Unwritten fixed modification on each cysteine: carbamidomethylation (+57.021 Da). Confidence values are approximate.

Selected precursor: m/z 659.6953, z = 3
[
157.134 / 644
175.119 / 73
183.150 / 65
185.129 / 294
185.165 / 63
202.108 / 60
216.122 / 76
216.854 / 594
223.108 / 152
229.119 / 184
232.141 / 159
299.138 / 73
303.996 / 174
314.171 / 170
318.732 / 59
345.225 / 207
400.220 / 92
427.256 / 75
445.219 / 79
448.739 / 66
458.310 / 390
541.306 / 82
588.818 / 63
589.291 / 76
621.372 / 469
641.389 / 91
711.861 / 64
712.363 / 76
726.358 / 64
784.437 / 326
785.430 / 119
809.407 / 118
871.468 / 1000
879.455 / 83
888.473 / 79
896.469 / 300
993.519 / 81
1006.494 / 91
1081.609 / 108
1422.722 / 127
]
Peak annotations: y1 (175.119), y2 (232.141), y3 (345.225), y4 (458.310), y5 (621.372), y6 (784.437), y7 (871.468), y9 (1081.609), y9++ (541.306), y12 (1422.722), y12++ (711.861), b2 (185.129), b3 (314.171), b4 (427.256), b8 (896.469), b8++ (448.739), b9 (993.519), y15-NH3++ (888.473), b8-NH3 (879.455), b11-NH3++ (588.818), a2 (157.134), y12++ iso1 (712.363)
Peptide candidates:
1) AIELKPEDPLSYYLLGR - 99%
Formula: C92H145N21O27
Calculated monoisotopic mass: 1976.0619 Da
Precursor error: +1.1 ppm
Explained intensity: 69%
Cleavages seen: 13 of 16
Source protein: Regulator of microtubule dynamics protein 2 (rmdn2, A0AC58H330)
Precursor neutral mass: 1976.064 Da
Residues the ladder does not order: A1-I2, P6-D8

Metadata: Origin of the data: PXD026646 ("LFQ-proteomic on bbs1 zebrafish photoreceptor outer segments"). Taxonomy: Danio rerio. Sample details: material: photoreceptor outer segments (retina); genotype: bbs1 knockout; time: adult, 5 months; extract: sucrose gradient enriched outer segments. Proteins were cut into peptides with trypsin. Instrument: Q Exactive HF; fragmentation: HCD.